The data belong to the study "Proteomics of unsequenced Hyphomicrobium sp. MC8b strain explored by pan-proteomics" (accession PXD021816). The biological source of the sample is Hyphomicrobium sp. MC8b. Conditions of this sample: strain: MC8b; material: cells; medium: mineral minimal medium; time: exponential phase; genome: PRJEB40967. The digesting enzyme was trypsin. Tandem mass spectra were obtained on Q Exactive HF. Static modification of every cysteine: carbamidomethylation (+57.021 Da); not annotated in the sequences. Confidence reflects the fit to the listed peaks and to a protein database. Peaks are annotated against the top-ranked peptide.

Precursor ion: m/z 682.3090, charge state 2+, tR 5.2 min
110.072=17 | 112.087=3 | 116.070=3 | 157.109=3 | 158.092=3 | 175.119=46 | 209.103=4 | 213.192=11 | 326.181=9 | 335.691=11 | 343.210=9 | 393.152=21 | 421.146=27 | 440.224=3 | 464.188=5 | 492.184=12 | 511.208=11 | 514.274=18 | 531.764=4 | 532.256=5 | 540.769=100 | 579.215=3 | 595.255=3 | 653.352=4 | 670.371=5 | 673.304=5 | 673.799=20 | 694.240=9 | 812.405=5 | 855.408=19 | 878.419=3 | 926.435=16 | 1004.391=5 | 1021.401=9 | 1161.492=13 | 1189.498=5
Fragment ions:
| m/z | ion |
|---|---|
| 175.119 | y1 +R |
| 343.210 | y3 +PA |
| 514.274 | y5 +GN |
| 670.371 | y6 +R |
| 335.691 | y6++ |
| 540.769 | y10++ |
| 421.146 | b4 |
| 492.184 | b5 +A |
| 579.215 | b6 +S |
| 694.240 | b7 +D |
| 1021.401 | b10 +RGN |
| 511.208 | b10++ |
| 1189.498 | b12 +PA |
| 595.255 | b12++ |
| 157.109 | y1-H2O |
| 158.092 | y1-NH3 |
| 326.181 | y3-NH3 |
| 440.224 | y4-NH3 |
| 653.352 | y6-NH3 |
| 855.408 | y8-NH3 |
| 531.764 | y10-H2O++ |
| 532.256 | y10-NH3++ |
| 1004.391 | b10-NH3 |
| 393.152 | a4 |
| 464.188 | a5 |
| 673.304 | precursor-H2O++ |
| 673.799 | precursor-NH3++ |
| 209.103 | internal HA |
| 110.072 | imm. H |
| 112.087 | imm. R-NH3 |
Top candidate: [Gln->pyro-Glu]-QGDHASDRGNPAR
ID confidence: 99%
Close rivals: none in contention
Chemical formula: C53H82N22O21
Calculated mass: 1362.6025 Da
Explained intensity: 89%
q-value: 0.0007
Protein match: Phosphoenolpyruvate carboxylase (SAMN04488557_3110, A0A1I7NRU6)
Residues: 680-692
Precursor neutral mass: 1362.603 Da